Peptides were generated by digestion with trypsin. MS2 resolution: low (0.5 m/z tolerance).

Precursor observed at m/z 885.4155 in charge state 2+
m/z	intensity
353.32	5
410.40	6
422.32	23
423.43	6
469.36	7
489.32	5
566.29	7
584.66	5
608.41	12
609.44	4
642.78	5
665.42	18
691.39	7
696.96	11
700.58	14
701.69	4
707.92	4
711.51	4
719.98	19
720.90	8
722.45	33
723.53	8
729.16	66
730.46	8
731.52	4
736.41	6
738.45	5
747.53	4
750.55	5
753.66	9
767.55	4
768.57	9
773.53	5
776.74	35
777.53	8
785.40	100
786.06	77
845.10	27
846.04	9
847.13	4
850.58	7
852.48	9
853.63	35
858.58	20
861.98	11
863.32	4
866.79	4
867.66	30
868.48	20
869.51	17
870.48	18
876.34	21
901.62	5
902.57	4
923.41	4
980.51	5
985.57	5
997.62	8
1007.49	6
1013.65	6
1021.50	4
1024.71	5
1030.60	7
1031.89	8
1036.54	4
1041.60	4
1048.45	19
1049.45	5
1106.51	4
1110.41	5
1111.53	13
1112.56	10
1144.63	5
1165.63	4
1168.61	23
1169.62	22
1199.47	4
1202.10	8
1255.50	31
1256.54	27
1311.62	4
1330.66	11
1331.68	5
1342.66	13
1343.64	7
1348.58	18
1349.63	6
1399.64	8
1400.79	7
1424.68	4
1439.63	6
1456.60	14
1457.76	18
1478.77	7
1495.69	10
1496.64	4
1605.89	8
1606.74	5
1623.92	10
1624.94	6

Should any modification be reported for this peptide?
Yes, this peptide carries oxidation on M11.

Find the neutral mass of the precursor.
From (m/z − 1.00728) × 2 we get 1768.816 Da.

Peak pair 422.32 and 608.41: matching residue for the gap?
Taking the difference yields 186.09, in agreement with tryptophan (W), residue mass 186.08.

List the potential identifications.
{"SIIGGSSGNQM[+15.9949]GGWFQK": "99%"}

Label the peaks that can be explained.
353.32 b4-H2O
410.40 b5-H2O
422.32 y3
423.43 y3 13C
608.41 y4
609.44 y4 13C
665.42 y5
700.58 y13²⁺
719.98 y14-H2O²⁺
722.45 y6
723.53 y6 13C
729.16 y14²⁺
773.53 b9
785.40 y15²⁺
852.48 y7-NH3
869.51 y7
876.34 prec-H2O²⁺
901.62 b10
980.51 y8-NH3
997.62 y8
1030.60 b11-H2O
1048.45 b11
1049.45 b11 13C
1111.53 y9
1112.56 y9 13C
1144.63 b13-H2O
1168.61 y10
1255.50 y11
1256.54 y11 13C
1330.66 b14-H2O
1342.66 y12
1343.64 y12 13C
1348.58 b14
1349.63 b14 13C
1399.64 y13
1400.79 y13 13C
1439.63 y14-NH3
1456.60 y14
1478.77 b15-NH3
1495.69 b15
1496.64 b15 13C
1623.92 b16
1624.94 b16 13C

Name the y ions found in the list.
y3, y4, y5, y6, y7, y8, y9, y10, y11, y12, y13, y14 and y15.

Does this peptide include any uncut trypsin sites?
It has none.